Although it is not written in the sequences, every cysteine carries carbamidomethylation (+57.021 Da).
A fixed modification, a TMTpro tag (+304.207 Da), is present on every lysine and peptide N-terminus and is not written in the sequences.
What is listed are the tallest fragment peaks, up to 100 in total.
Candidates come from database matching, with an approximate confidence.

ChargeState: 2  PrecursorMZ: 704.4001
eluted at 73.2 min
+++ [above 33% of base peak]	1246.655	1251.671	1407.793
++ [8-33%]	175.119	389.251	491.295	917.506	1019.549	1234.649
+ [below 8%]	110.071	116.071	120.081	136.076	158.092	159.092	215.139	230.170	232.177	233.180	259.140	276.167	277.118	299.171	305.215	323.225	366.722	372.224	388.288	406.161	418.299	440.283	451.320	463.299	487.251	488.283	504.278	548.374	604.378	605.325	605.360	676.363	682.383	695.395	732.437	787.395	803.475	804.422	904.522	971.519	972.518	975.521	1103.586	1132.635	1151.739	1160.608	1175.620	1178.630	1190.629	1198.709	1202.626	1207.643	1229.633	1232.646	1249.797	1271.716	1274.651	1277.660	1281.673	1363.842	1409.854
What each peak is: 175.119: y1; 276.167: y2; 389.251: y3; 504.278: y4; 605.325: y5; 676.363: y6; 804.422: y7; 917.506: y8; 491.295: b1; 604.378: b2; 732.437: b3; 803.475: b4; 904.522: b5; 1019.549: b6; 1132.635: b7; 158.092: y1-NH3; 259.140: y2-NH3; 372.224: y3-NH3; 487.251: y4-NH3; 787.395: y7-NH3; 463.299: a1; 695.395: precursor-H2O^2; 1407.793: precursor; 159.092: Imm-W; 305.215: whole tag
Proposed peptides:
  WLQATDLTR, 0.99
Mods: only the fixed ones
Elemental formula: C57[13C]7H103N15[15N]2O18
Matched intensity: 41%
Backbone bonds with an ion: 8 of 8
Residues whose order the peaks leave open: none

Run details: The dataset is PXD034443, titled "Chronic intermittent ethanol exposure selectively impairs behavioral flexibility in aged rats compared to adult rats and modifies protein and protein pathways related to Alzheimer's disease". Taxonomy: Rattus norvegicus. Sample details: material: hippocampus; time: young adult (8 weeks old at start); tmt mix: ethanol gavage and water gavage rats; fraction: 11. The protein sample was treated with trypsin for digestion. Spectra from Q Exactive HF.